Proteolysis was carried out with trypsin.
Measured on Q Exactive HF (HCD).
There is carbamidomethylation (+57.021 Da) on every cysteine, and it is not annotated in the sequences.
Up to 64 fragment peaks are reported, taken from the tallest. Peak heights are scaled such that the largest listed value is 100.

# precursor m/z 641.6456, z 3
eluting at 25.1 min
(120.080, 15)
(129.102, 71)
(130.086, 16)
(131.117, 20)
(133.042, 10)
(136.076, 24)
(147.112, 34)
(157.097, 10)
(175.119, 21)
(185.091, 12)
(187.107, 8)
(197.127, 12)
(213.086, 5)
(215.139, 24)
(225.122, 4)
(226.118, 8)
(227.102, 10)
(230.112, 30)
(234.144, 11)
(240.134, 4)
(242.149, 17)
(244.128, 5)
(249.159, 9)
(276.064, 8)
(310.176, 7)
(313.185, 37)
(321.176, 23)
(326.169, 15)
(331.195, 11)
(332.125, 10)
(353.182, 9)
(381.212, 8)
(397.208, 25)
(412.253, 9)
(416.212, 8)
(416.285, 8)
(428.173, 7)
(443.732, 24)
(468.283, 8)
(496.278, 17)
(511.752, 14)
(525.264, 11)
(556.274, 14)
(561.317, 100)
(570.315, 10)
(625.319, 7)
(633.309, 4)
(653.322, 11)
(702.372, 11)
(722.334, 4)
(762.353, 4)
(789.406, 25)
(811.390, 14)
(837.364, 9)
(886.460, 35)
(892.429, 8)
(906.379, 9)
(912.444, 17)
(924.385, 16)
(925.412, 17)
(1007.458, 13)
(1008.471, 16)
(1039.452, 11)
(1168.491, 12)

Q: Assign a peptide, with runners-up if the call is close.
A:
1. KYSEVDDSLPSGGEKPSK - 0.99

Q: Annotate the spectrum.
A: 129.102: y1-H2O; 313.185: y3-H2O; 886.460: y9; 147.112: y1; 789.406: y8; 136.076: Imm-Y; 443.732: y9++; 924.385: b8; 130.086: y1-NH3; 556.274: internal PSGGEK; 702.372: y7; 234.144: y2; 331.195: y3; 570.315: y5-H2O; 157.097: y3-H2O++; 906.379: b8-H2O; 837.364: b7; 428.173: internal PSGGE; 722.334: b6

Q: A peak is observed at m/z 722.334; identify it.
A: m/z: 722.334 | Ion: b6 | Description: the first 6 residues (KYSEVD), charge 1+

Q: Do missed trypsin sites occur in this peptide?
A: Total missed: 1 (after K1).

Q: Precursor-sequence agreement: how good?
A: Expected m/z 641.6496; deviation -6.2 ppm.

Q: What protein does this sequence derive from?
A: CTD small phosphatase-like protein 2 (Ctdspl2, Q8BG15), residues 26 to 43.